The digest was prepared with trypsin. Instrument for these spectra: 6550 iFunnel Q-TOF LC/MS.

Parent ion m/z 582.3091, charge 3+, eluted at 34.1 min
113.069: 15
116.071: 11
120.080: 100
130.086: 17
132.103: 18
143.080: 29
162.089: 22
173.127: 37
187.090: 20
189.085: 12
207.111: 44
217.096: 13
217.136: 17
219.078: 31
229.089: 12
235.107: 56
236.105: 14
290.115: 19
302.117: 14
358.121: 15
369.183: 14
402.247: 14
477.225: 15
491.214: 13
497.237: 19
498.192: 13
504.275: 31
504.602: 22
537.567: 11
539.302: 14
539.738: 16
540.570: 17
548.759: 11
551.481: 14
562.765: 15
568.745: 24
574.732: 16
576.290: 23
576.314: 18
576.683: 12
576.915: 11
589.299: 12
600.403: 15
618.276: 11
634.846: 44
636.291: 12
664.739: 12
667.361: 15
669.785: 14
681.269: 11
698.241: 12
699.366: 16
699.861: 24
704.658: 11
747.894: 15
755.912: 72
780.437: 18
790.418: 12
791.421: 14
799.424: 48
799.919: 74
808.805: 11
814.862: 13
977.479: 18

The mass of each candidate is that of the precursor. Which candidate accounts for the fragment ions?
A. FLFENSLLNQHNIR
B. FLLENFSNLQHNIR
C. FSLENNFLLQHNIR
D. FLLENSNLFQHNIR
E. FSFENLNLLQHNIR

Candidate C, FSLENNFLLQHNIR. Count the b and y ions that match: 4 for A, 5 for B, 9 for C, 4 for D and 7 for E.

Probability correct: 0.99
Assigned peaks: 120.080 imm. F, 207.111 a2, 217.096 b2-H2O, 235.107 b2, 402.247 y3, 504.275 y12+++, 539.302 y4, 634.846 y10++, 667.361 y5, 699.366 y11++, 699.861 y11++ isotope, 755.912 y12++, 780.437 y6, 790.418 y13-H2O++, 799.424 y13++, 799.919 y13++ isotope